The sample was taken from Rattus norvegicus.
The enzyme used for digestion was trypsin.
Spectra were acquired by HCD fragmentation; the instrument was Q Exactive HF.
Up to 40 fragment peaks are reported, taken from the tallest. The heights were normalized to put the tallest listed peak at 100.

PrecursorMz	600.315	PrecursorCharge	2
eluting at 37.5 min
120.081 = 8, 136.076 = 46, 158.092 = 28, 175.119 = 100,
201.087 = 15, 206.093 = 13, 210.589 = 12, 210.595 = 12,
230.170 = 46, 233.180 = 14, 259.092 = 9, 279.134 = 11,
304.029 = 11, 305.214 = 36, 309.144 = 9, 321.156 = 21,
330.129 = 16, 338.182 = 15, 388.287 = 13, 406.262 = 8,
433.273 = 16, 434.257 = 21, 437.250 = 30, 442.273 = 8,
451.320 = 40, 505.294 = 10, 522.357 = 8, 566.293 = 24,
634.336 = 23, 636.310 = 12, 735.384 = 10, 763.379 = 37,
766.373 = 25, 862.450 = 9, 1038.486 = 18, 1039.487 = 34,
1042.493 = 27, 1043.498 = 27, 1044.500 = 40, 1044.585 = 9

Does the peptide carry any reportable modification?
Yes, namely a TMTpro tag on the N-terminus.

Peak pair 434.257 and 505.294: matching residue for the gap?
The residue matching the gap of 71.037 is alanine (A), residue mass 71.037.

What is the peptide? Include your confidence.
(tmtpro)-EAEEVYR, high, 99%

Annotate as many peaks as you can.
- Y immonium, 136.076
- y1-17, 158.092
- y1, 175.119
- internal AE, 201.087
- internal EE, 259.092
- tag ion, 305.214
- y2-17, 321.156
- internal AEE, 330.129
- y2, 338.182
- a1, 406.262
- b1, 434.257
- y3, 437.250
- b2, 505.294
- y4, 566.293
- b3, 634.336
- a4, 735.384
- b4, 763.379
- y6, 766.373
- b5, 862.450

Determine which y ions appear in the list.
y1, y2, y3, y4 and y6.

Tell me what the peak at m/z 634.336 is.
Identity of m/z 634.336: b3 - the first 3 residues (EAE), charge 1+.

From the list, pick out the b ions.
b1, b2, b3, b4 and b5.

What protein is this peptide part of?
RNA-binding protein Luc7-like (Luc7l2, B2RYP6), residues 168 to 174.